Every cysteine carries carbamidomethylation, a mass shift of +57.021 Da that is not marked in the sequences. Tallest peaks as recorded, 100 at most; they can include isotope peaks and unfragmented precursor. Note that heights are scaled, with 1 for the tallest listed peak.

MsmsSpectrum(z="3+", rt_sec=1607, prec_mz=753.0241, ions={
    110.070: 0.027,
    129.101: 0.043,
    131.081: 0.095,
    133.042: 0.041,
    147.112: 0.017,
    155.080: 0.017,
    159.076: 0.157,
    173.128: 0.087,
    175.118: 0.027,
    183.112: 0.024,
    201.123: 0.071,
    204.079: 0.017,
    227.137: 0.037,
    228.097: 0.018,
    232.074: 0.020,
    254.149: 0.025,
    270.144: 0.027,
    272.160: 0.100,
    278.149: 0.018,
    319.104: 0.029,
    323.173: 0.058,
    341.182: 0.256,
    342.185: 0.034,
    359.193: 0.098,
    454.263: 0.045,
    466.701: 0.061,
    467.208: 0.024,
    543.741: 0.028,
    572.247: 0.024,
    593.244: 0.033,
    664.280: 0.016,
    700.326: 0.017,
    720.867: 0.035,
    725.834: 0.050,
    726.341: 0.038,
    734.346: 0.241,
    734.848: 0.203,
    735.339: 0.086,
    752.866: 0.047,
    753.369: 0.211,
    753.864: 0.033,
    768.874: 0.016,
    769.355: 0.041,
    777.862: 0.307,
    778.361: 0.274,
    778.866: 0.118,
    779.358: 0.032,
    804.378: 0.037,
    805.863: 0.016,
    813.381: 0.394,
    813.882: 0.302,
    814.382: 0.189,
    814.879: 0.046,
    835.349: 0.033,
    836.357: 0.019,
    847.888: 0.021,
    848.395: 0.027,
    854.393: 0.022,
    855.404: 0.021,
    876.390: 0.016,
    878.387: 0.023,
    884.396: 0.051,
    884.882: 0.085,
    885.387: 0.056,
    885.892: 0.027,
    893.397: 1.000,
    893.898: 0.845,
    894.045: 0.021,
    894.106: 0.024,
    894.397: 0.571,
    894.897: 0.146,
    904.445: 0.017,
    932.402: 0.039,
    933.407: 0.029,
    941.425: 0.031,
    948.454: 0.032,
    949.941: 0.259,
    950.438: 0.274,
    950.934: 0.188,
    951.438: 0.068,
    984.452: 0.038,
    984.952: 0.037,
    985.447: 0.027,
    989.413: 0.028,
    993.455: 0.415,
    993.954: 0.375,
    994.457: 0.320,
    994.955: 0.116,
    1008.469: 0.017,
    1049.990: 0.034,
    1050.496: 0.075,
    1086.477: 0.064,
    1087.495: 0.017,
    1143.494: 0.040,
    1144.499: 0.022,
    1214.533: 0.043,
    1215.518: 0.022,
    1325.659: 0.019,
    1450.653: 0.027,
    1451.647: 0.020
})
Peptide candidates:
1. SALSICASPRAGPGPGGGAGCGGSR (high, 99%)
Molecular formula: C89H149N33O32S2
Precursor error: +0.7 ppm
Share of listed intensity explained: 90%
Neutral mass: 2256.050 Da
Stretches of unproven order: S1-A2, P9-R10, G20-C21, G22-S24
Ion assignments:
- a2, 131.08
- imm(C(cam)), 133.04
- GP internal, 155.08
- b2, 159.08
- LS-CO internal, 173.13
- y1, 175.12
- LS-H2O internal, 183.11
- LS internal, 201.12
- CA-CO internal, 204.08
- CA internal, 232.07
- b3-H2O, 254.15
- b3, 272.16
- CAS internal, 319.10
- b4-H2O, 341.18
- b4-H2O isotope, 342.19
- b4, 359.19
- b5-H2O, 454.26
- y11++, 466.70
- y13++, 543.74
- y14++, 572.25
- y6, 593.24
- y7, 664.28
- y17-NH3++, 725.83
- y17-NH3++ isotope, 726.34
- y17++, 734.35
- y17++ isotope, 734.85
- b17++, 768.87
- y18-NH3++, 769.36
- y18++, 777.86
- y18++ isotope, 778.36
- y18++ 2nd isotope, 778.87
- y19-H2O++, 804.38
- y19++, 813.38
- y19++ isotope, 813.88
- y19++ 2nd isotope, 814.38
- y19++ 3rd isotope, 814.88
- y10, 835.35
- y10 isotope, 836.36
- y20-H2O++, 884.40
- y20-NH3++, 884.88
- y20-NH3++ isotope, 885.39
- y20-NH3++ 2nd isotope, 885.89
- y20++, 893.40
- y20++ isotope, 893.90
- y20++ 2nd isotope, 894.40
- y20++ 3rd isotope, 894.90
- y11, 932.40
- y11 isotope, 933.41
- b21++, 941.43
- y21++, 949.94
- y21++ isotope, 950.44
- y21++ 2nd isotope, 950.93
- y21++ 3rd isotope, 951.44
- y22-H2O++, 984.45
- y22-H2O++ isotope, 984.95
- y22-H2O++ 2nd isotope, 985.45
- y12, 989.41
- y22++, 993.46
- y22++ isotope, 993.95
- y22++ 2nd isotope, 994.46
- y22++ 3rd isotope, 994.96
- y23++, 1049.99
- y23++ isotope, 1050.50
- y13, 1086.48
- y14, 1143.49
- y14 isotope, 1144.50
- y15, 1214.53
- b14, 1325.66
- y17-NH3, 1450.65
- y17-NH3 isotope, 1451.65

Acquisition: Sample details: run type: standard. Fragmented using HCD. No biological sample was used; the peptides were synthesised.